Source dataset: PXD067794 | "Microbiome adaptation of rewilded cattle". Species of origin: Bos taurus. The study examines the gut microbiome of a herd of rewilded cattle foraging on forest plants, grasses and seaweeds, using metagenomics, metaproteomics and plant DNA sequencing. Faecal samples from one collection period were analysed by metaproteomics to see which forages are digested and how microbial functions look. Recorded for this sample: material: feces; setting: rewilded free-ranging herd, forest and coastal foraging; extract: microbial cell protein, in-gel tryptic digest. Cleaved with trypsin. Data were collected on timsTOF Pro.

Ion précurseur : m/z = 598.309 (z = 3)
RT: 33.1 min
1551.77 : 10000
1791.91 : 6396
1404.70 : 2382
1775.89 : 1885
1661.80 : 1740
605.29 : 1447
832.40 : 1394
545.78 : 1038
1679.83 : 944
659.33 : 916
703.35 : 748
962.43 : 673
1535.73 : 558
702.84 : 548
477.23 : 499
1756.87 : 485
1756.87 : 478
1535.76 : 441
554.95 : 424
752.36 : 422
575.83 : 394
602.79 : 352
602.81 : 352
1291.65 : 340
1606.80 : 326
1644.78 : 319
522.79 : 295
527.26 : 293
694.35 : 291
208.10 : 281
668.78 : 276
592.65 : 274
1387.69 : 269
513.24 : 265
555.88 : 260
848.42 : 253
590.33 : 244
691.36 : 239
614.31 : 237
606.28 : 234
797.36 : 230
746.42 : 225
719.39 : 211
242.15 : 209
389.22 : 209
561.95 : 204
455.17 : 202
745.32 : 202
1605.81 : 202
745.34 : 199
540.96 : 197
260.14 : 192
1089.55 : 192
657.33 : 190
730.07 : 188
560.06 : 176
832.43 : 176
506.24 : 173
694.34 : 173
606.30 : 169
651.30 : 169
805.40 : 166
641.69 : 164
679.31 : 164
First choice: LQFSLNKEEVGANSEK
Probability correct: 99%
Other candidates: none in contention
PTMs: none
Molecular formula: C77H125N21O28
Explained intensity: 51%
Source protein: Cadherin related family member 2 (CDHR2, A0ABI0NJ88)
Taxon: Bos taurus
Residues whose order the peaks leave open: G11-A12, N13-K16
Assigned peaks: y4 477.23, y6 605.29, y9 962.43, y10²⁺ 545.78, y11²⁺ 602.79, y12²⁺ 659.33, y13 1404.70, y13²⁺ 702.84, y14 1551.77, y15 1679.83, b2 242.15, b3 389.22, b9 1089.55, y13-NH3 1387.69, y13-NH3²⁺ 694.34, y15-H2O 1661.80, y13²⁺ 13C 703.35